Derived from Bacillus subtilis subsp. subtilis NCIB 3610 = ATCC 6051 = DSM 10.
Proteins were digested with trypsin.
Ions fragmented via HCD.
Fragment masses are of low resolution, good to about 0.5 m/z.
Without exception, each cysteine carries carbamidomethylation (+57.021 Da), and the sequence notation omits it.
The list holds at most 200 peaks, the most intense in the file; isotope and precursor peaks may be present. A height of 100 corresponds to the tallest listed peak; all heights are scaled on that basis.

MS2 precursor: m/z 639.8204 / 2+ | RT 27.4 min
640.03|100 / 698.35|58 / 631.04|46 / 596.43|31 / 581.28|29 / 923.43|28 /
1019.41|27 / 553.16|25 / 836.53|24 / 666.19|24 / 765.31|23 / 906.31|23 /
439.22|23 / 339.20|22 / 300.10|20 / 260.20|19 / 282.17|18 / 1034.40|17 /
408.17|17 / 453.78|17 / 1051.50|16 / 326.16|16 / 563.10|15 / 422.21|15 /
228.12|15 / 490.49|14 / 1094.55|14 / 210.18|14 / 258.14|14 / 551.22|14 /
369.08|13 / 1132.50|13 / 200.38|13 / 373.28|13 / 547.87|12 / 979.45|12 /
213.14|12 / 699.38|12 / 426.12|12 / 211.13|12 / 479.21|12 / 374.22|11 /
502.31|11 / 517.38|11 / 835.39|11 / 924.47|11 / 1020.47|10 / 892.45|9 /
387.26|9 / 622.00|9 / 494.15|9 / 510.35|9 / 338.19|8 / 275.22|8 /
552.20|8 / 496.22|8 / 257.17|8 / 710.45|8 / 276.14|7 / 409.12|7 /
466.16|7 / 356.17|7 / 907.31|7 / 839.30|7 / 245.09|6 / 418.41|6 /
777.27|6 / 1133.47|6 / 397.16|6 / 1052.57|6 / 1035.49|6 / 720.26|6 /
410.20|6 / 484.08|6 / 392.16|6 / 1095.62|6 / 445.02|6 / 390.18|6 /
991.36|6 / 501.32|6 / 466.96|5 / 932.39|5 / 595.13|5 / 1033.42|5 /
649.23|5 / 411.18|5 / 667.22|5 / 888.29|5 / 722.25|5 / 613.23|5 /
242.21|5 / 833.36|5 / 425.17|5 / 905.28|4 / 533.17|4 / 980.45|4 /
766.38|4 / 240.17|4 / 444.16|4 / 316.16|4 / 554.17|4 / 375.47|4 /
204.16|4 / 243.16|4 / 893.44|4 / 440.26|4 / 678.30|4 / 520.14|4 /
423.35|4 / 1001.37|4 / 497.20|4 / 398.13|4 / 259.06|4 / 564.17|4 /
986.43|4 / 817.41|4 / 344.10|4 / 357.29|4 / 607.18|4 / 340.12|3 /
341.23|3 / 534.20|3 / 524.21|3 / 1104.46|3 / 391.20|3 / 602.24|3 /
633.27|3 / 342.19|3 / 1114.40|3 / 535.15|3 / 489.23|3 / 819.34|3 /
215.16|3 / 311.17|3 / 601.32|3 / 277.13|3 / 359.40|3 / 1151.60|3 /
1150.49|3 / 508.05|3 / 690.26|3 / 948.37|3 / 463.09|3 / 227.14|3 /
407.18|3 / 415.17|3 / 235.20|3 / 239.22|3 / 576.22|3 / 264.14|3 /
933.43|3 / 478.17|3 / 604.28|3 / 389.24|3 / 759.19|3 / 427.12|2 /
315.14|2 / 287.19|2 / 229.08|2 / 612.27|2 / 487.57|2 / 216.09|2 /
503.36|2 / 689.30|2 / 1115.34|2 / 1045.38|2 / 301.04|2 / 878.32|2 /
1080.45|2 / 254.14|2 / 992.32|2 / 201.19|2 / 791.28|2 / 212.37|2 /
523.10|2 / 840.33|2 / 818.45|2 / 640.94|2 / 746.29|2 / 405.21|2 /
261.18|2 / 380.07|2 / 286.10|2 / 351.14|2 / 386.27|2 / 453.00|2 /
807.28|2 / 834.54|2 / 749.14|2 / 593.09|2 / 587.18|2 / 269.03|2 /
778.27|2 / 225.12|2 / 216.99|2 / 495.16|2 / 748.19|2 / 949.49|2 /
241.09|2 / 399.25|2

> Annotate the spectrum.
631.04 is parent-H2O²⁺; 923.43 is y8; 836.53 is y7; 666.19 is y5; 765.31 is y6; 339.20 is b3-NH3; 1051.50 is y9; 422.21 is y3; 228.12 is b2; 210.18 is b2-H2O; 258.14 is y2-NH3; 551.22 is y4; 1132.50 is b10; 426.12 is b4-NH3; 924.47 is y8 13C; 338.19 is b3-H2O; 275.22 is y2; 496.22 is b5-H2O; 257.17 is y2-H2O; 356.17 is b3; 1052.57 is y9 13C; 649.23 is y5-NH3; 667.22 is y5 13C; 613.23 is b6; 425.17 is b4-H2O; 766.38 is y6 13C; 423.35 is y3 13C; 986.43 is b9-H2O; 819.34 is y7-NH3; 415.17 is a4; 427.12 is b4-NH3 13C; 405.21 is y3-NH3

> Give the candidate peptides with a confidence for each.
1) QVQSAVDEFQK [confident, 99%]